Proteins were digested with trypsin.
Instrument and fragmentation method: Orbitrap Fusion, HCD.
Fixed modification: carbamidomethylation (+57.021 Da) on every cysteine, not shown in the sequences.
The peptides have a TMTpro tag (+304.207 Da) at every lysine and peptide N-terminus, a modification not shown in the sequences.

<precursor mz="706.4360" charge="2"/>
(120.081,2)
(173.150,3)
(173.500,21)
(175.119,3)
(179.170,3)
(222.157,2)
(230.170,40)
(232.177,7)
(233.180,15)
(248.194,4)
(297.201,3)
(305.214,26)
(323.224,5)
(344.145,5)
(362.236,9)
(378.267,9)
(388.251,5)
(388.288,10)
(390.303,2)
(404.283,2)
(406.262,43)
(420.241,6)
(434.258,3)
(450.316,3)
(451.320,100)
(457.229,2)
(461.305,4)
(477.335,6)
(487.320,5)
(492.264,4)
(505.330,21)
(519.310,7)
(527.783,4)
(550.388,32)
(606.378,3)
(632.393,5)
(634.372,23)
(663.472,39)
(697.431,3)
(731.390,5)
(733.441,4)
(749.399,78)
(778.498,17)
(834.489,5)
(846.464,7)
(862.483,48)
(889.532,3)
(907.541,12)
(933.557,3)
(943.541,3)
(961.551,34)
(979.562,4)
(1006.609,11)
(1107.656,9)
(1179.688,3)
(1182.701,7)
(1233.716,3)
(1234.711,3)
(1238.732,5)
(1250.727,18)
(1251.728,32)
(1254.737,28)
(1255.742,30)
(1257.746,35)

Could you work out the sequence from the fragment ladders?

Converting the precursor at m/z 706.4360 (2+) to neutral mass gives 1410.857 Da.

For the y series, read from the C-terminus and start from water plus a proton (19.018):
y1 451.320: +432.302 = K(+304.21)
y2 550.388: +99.068 = V
y3 663.472: +113.084 = L/I
y4 778.498: +115.026 = D
y5 907.541: +129.043 = E
y6 1006.609: +99.068 = V
From: last y ion; to: whole peptide (MH+); difference: 405.26 = T with the terminal +304.21

In the b series, reading runs from the N-terminus and begins at a proton (1.007):
b1 406.262: +405.255 = T with the terminal +304.21
b2 505.330: +99.068 = V
b3 634.372: +129.042 = E
b4 749.399: +115.027 = D
b5 862.483: +113.084 = L/I
b6 961.551: +99.068 = V
From the last b ion to the whole peptide (MH+, less water): 432.30 = K(+304.21)

Matched to TVEDLVK, 1410.858 Da calc. Note that the steps do not separate L from I.

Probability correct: 99%
Fragment annotation: 451.32 is y1, 749.40 is b4, 862.48 is b5, 406.26 is b1, 663.47 is y3, 961.55 is b6, 550.39 is y2, 305.21 is cleaved tag, 634.37 is b3, 505.33 is b2, 778.50 is y4, 907.54 is y5, 1006.61 is y6, 378.27 is a1, 477.34 is a2, 731.39 is b4-H2O, 487.32 is b2-H2O, 834.49 is a5, 344.15 is internal-VED, 933.56 is a6, 889.53 is y5-H2O, 606.38 is a3, 697.43 is precursor-H2O²⁺, 943.54 is b6-H2O, 457.23 is internal-VEDL